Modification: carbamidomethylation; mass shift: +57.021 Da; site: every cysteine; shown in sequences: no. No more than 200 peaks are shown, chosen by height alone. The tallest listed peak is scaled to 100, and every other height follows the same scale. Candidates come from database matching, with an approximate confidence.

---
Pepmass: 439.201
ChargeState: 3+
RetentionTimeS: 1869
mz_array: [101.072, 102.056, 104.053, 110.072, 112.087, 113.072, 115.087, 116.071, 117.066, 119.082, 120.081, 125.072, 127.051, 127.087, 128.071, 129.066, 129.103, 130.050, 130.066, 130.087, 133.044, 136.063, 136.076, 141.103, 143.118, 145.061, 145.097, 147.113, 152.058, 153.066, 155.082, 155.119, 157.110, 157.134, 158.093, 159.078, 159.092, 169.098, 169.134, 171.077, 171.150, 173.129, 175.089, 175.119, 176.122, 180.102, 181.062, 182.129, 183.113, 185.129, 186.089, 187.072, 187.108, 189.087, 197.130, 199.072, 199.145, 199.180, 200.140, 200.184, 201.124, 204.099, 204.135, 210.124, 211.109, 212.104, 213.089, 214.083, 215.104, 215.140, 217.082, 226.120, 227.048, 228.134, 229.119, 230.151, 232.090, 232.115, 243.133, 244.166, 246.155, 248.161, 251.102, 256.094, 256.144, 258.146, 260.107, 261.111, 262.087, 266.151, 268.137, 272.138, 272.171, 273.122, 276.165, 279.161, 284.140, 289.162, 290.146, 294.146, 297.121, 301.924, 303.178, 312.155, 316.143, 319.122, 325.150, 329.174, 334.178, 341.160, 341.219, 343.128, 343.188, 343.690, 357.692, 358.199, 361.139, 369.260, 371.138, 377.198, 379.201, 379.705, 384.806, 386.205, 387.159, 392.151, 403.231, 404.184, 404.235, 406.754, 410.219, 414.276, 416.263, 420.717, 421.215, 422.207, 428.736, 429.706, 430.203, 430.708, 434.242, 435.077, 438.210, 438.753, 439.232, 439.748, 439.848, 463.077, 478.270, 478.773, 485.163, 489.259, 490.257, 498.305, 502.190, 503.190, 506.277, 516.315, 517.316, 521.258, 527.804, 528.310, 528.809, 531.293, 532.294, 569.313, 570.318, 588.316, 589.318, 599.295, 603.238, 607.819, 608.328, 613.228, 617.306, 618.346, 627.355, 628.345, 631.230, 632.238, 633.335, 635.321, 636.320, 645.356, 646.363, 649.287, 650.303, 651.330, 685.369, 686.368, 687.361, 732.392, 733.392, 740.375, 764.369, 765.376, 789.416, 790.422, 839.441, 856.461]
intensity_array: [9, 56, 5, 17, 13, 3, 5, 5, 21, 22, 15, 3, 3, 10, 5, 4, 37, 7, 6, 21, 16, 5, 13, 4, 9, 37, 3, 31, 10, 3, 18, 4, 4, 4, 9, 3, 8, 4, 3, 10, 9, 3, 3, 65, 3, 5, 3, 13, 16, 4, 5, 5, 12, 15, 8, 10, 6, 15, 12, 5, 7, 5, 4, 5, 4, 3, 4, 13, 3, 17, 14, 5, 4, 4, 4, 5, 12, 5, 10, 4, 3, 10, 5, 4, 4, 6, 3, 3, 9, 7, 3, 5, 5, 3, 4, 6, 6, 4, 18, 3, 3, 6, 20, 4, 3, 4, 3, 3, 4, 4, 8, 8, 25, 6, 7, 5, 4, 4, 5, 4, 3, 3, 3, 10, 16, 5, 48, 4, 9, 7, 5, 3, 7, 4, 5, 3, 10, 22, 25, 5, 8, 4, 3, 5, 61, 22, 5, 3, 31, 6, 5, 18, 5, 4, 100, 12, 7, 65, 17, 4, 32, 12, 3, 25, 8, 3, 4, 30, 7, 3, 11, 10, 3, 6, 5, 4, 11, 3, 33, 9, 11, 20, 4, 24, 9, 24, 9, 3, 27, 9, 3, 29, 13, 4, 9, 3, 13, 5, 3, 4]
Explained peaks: 147.113 y1 +K | 248.161 y2 +T | 434.242 y3 +W | 531.293 y4 +P | 266.151 y4++ | 588.316 y5 +G | 685.369 y6 +P | 343.188 y6++ | 272.138 b2 +RD | 387.159 b3 +D | 502.190 b4 +D | 631.230 b5 +E | 129.103 y1-H2O | 130.087 y1-NH3 | 230.151 y2-H2O | 116.071 y2-NH3++ | 485.163 b4-NH3 | 613.228 b5-H2O | 603.238 a5 | 341.160 GPW internal | 102.056 imm. E | 112.087 imm. R-NH3 | 159.092 imm. W | 343.690 y6++ M+1 | 503.190 b4 M+1 | 532.294 y4 M+1 | 589.318 y5 M+1 | 632.238 b5 M+1 | 686.368 y6 M+1
Peptide candidates:
- RDDDEPGPWTK: secure
Elemental formula: C56H82N16O21
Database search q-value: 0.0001
Measured neutral mass: 1314.581 Da
Stretches of unproven order: R1-D2

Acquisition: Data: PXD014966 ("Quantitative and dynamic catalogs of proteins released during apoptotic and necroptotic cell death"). This one is from Homo sapiens. The study maps proteins released by human myeloid cells undergoing TNF-induced apoptosis or necroptosis using label-free proteomics in time-course experiments. These runs are total proteomes of cells treated with vehicle, a caspase inhibitor, or TNF plus a SMAC mimetic for 1 to 7 hours. Recorded for this sample: time: 7 h; method: label-free. Protein digestion was performed with trypsin. Fragmentation used: HCD.